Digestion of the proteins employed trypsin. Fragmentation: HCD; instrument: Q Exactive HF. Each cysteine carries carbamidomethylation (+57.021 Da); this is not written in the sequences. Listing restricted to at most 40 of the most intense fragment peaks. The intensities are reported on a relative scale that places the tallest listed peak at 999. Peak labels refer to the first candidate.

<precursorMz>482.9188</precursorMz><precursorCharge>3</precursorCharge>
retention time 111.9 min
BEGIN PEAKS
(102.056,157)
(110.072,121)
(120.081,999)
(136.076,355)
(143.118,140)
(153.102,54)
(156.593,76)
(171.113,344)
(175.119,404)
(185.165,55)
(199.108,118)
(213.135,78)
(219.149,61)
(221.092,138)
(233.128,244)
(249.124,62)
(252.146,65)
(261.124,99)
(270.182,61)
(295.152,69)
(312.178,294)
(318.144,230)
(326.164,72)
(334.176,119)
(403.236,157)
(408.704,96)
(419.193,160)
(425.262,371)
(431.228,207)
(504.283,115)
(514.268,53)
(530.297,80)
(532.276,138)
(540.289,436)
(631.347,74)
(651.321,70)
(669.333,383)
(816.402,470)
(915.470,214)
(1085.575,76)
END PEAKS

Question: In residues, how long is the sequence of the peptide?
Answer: Residue count: 12.

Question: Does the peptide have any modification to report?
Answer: No, none.

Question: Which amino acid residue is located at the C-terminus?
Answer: Arginine (R)

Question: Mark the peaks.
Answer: {"y1": 175.119, "y2": 312.178, "y2^2+": 156.593, "y3": 425.262, "y3^2+": 213.135, "y4": 540.289, "y5": 669.333, "y6": 816.402, "y6^2+": 408.704, "y7": 915.470, "y9": 1085.575, "b2": 199.108, "b4": 419.193, "b5": 532.276, "b6": 631.347, "y2-17": 295.152, "y5-18": 651.321, "y5-18^2+": 326.164, "b5-18": 514.268, "a2": 171.113, "a3": 334.176, "a5": 504.283, "int YG": 221.092, "int PY-28": 233.128, "int PY": 261.124, "int GIV": 270.182, "int PYG": 318.144, "int PYGI": 431.228, "int PYGIV": 530.297, "imm E": 102.056, "imm H": 110.072, "imm F": 120.081, "imm Y": 136.076}

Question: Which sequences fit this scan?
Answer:
1. TPYGIVFEDIHR (confidence 0.99)

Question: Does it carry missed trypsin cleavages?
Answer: Missed cleavages: none.

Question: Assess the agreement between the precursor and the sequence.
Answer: Computed m/z 482.9174, giving +2.9 ppm error.